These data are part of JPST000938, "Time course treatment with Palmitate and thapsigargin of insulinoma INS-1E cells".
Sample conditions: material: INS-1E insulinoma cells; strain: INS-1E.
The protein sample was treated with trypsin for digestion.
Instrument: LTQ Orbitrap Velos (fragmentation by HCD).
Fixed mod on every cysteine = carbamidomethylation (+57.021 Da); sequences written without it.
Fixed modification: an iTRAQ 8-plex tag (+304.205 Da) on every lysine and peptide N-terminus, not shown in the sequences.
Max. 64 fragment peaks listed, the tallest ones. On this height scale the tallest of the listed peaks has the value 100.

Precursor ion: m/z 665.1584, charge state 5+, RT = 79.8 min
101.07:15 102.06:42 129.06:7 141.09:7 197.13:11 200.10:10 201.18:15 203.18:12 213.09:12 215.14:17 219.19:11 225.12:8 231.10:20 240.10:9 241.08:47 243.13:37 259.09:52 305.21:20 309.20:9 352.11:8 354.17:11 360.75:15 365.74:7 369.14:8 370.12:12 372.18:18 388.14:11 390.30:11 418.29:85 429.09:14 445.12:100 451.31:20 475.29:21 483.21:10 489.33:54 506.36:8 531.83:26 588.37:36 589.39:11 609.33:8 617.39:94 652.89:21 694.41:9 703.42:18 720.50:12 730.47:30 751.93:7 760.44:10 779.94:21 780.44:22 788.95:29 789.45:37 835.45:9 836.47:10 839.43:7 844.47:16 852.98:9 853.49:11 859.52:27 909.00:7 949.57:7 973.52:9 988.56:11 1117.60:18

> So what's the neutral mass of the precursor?
Multiplying (m/z − 1.00728) by 5 gives a neutral mass of 3320.756 Da.

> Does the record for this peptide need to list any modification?
The answer is no.

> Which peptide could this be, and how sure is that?
IAQLEEELEEEQGNTELINDRLK (near certain)

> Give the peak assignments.
ion	m/z
b3	617.39
b1	418.29
b2	489.33
int. EE	259.09
int. EE-H2O	241.08
Imm-E	102.06
y11++ M+1	789.45
int. LE	243.13
y7++	588.37
b4	730.47
y11++	788.95
b5	859.52
y6++	531.83
y11-NH3++	780.44
y11-H2O++	779.94
y5++	475.29
y8++	652.89
y1	451.31
int. TE	231.10
whole tag	305.21
y9++	703.42
b7	1117.60
int. LEE	372.18
int. LE-CO	215.14
y12-NH3++	844.47
y3++	360.75
Imm-Q	101.07
int. EEE-H2O	370.12
y3	720.50
int. TE-H2O	213.09
b6	988.56
int. LEE-H2O	354.17
a1	390.30
int. EEE	388.14
a3	589.39
y12++ M+1	853.49
int. AQ	200.10
y10++	760.44
y14-NH3++	973.52
y9-H2O++	694.41
y12++	852.98
int. LE-H2O	225.12
y5	949.57
y10-NH3++	751.93

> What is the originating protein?
Myosin-9 (Myh9, A0A8J8XU90, Rattus norvegicus), residues 1752 to 1774.

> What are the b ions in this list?
b1, b2, b3, b4, b5, b6 and b7.

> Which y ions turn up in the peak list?
y1, y3, y5, y6, y7, y8, y9, y10, y11 and y12.

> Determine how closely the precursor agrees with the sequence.
Theory gives m/z 665.1585; the error is then -0.1 ppm.